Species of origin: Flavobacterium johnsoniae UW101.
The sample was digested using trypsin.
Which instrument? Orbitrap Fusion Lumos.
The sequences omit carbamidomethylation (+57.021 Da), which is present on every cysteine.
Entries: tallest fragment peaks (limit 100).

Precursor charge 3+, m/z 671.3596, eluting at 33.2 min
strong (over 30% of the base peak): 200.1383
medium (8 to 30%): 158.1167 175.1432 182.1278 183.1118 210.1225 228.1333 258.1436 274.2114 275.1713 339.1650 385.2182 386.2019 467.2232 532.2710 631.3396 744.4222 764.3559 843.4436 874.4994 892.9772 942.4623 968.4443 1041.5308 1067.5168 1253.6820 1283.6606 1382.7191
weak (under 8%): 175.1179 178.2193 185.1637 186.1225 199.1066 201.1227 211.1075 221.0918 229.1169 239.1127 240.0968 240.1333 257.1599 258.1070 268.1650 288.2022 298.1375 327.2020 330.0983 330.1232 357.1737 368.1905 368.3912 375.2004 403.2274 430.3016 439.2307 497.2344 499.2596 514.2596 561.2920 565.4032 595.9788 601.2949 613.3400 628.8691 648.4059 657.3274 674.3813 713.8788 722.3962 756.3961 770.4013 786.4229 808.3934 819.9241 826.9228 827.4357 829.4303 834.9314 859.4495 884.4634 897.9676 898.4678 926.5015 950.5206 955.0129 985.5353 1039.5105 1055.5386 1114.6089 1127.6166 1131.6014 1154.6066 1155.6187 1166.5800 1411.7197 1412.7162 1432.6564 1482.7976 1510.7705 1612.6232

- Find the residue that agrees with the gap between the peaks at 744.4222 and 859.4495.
  The gap amounts to 115.0273; the matching residue is aspartate (D) at residue mass 115.0269.

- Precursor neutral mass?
  2011.057 Da; that is (m/z − 1.00728) times 3.

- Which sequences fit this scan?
  1. NIVNEADRIKDIVEQQK	very high, 99%

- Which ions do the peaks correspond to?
  200.1383 (a2+), 210.1225 (b2-H2O+), 211.1075 (b2-NH3+), 228.1333 (b2+), 257.1599 (y2-H2O+), 258.1436 (y2-NH3+), 275.1713 (y2+), 327.2020 (b3+), 339.1650 (int(VEQ-H2O)), 357.1737 (int(VEQ)), 385.2182 (y3-H2O+), 386.2019 (y3-NH3+), 403.2274 (y3+), 514.2596 (y4-H2O+), 532.2710 (y4+), 628.8691 (y10++), 631.3396 (y5+), 744.4222 (y6+), 786.4229 (y13++), 834.9314 (y14-NH3++), 843.4436 (y14++), 859.4495 (y7+), 884.4634 (y15-NH3++), 892.9772 (y15++)

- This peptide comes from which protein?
  Transcriptional regulator, LysR family (Fjoh_4767, A5FAK2), residues 70 to 86.

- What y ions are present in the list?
  y2, y3, y4, y5, y6, y7, y10, y13, y14 and y15.